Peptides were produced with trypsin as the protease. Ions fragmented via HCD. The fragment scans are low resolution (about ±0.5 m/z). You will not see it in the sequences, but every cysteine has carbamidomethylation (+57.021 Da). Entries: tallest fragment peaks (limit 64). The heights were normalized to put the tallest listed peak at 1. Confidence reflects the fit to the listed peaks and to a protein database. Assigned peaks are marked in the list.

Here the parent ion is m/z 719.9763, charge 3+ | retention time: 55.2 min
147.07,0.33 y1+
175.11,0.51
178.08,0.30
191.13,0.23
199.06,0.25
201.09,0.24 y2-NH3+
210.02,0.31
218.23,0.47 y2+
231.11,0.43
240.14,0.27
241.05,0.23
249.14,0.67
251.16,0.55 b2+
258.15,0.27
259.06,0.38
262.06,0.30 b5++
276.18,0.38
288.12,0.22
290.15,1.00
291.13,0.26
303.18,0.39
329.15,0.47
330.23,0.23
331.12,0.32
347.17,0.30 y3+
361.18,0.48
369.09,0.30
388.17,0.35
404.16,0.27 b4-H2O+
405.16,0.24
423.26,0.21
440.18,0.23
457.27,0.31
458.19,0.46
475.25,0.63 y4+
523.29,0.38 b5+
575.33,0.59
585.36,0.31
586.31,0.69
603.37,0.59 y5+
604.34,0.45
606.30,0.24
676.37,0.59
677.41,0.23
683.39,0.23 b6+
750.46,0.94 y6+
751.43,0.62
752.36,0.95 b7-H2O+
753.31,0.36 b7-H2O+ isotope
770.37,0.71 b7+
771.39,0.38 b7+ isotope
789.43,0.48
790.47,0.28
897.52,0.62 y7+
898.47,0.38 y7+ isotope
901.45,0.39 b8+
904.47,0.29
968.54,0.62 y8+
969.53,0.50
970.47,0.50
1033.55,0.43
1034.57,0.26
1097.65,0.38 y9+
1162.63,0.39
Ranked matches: {"IHGNTCSMCEAFFQQEAK": "firm, 99%"}
PTMs: only the fixed ones | Mass error: -0.3 ppm | Explained intensity: 38% | Bonds covered: 14 of 17 | Residues the ladder does not order: I1-H2, G3-T5